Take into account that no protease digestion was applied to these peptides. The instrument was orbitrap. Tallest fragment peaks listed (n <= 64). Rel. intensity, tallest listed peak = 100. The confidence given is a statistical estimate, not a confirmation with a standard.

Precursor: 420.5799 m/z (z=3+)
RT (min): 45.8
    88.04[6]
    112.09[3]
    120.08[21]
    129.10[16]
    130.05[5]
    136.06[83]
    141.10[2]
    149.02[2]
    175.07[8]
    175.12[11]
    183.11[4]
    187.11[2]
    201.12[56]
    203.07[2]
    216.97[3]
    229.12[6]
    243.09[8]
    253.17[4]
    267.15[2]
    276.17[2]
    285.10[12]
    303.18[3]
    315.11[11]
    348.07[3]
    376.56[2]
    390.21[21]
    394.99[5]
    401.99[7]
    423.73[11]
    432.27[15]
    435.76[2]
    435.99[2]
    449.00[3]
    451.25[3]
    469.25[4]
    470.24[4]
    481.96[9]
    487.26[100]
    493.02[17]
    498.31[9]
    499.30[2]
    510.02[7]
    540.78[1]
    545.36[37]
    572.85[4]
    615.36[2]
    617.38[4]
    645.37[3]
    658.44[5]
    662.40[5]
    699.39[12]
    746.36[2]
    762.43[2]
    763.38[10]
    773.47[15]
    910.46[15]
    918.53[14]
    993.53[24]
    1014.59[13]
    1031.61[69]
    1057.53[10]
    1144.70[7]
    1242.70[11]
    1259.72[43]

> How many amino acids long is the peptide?
The peptide has 10 residues.

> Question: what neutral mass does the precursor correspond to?
Evaluating 3 × (m/z − 1.00728) gives 1258.718 Da.

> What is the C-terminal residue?
Arginine (R)

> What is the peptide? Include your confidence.
DLIRFKPSQR (0.99)

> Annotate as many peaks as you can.
a1 = 88.04 | Imm-R-17 = 112.09 | Imm-F = 120.08 | y1 = 175.12 | a2 = 201.12 | b2 = 229.12 | int FK = 276.17 | y2 = 303.18 | y3 = 390.21 | int RFK = 432.27 | b7^2+ = 435.76 | y7-17^2+ = 451.25 | y4-18 = 469.25 | y4-17 = 470.24 | y4 = 487.26 | b4 = 498.31 | int IRFK = 545.36 | y9^2+ = 572.85 | y5 = 615.36 | a5 = 617.38 | b5 = 645.37 | y6 = 762.43 | b6 = 773.47 | y7 = 918.53 | y8-17 = 1014.59 | y8 = 1031.61 | y9 = 1144.70 | precursor = 1259.72